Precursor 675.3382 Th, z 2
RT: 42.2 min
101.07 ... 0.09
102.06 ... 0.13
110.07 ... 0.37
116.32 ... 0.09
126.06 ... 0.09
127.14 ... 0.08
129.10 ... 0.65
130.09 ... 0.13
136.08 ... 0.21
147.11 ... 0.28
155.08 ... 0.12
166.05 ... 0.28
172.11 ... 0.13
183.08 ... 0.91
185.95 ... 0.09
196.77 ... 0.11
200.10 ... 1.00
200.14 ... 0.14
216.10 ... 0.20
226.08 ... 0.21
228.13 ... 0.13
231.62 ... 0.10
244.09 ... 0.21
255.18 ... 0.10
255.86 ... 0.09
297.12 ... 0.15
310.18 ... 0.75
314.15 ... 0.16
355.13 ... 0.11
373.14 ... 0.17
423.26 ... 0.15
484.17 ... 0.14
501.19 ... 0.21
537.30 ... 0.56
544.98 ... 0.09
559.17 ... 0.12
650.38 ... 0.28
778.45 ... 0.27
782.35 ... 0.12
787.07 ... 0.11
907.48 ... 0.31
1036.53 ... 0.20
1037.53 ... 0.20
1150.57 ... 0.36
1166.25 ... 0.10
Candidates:
* AQNEEQINIYK, probability 99%
Chemical formula: C58H92N16O21; Calculated mass: 1348.6623 Da; Matched intensity: 79%; Bonds covered: 9 of 10; Stretches of unproven order: A1-Q2
Fragment annotation:
101.07	imm. Q
102.06	imm. E
129.10	y1-H2O
130.09	y1-NH3
136.08	imm. Y
147.11	y1
172.11	a2
183.08	b2-NH3
200.10	b2
200.14	int(IN-CO)
216.10	int(NE-CO)
226.08	int(NE-H2O)
228.13	int(IN)
244.09	int(NE)
297.12	b3-NH3
310.18	y2
314.15	b3
355.13	int(NEE-H2O)
373.14	int(NEE)
423.26	y3
501.19	int(QNEE)
537.30	y4
650.38	y5
778.45	y6
907.48	y7
1036.53	y8
1037.53	y8 iso1
1150.57	y9

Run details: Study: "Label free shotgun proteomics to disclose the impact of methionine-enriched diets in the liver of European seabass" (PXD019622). Source species: Dicentrarchus labrax. Recorded for this sample: material: liver; time: 85 days of feeding. Enzyme: trypsin. The instrument was Q Exactive.